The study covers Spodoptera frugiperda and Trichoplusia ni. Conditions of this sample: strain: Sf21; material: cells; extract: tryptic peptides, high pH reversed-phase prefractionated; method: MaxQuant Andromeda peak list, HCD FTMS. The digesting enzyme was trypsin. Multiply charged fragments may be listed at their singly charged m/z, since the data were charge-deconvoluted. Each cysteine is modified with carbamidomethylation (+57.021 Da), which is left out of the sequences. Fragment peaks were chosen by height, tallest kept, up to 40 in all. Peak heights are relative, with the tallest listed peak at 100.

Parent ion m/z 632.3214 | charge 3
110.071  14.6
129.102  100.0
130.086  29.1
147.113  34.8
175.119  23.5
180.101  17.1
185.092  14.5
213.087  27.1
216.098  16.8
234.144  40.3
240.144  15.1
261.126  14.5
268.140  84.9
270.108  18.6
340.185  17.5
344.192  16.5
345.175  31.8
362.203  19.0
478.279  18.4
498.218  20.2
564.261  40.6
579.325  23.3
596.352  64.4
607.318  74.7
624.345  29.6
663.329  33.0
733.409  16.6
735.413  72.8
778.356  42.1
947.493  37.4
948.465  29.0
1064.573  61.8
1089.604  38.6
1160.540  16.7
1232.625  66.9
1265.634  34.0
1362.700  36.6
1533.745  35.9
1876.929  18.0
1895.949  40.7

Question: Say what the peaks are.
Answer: 147.11 y1 +K, 234.14 y2 +S, 362.20 y3 +Q, 564.26 y5 +SD, 663.33 y6 +V, 778.36 y7 +D, 948.47 y9 +GL, 1160.54 y11 +PD, 268.14 b2 +[-17.0265]-QR, 478.28 b4 +PL, 607.32 b5 +E, 735.41 b6 +K, 947.49 b8 +PD, 1232.63 b11 +GLD, 1533.75 b14 +VSD, 129.10 y1-H2O, 130.09 y1-NH3, 344.19 y3-H2O, 345.18 y3-NH3, 240.14 a2, 579.33 a5, 185.09 int. PD-CO, 213.09 int. PD, 216.10 int. QS, 270.11 int. PDG, 340.19 int. PLE, 498.22 int. PDGLD

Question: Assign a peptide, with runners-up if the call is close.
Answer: [-17.0265]-QRPLEKPDGLDVSDQSK
Match confidence: 0.99

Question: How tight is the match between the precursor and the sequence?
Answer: From the calculated m/z, 632.3217, an error of -0.4 ppm follows.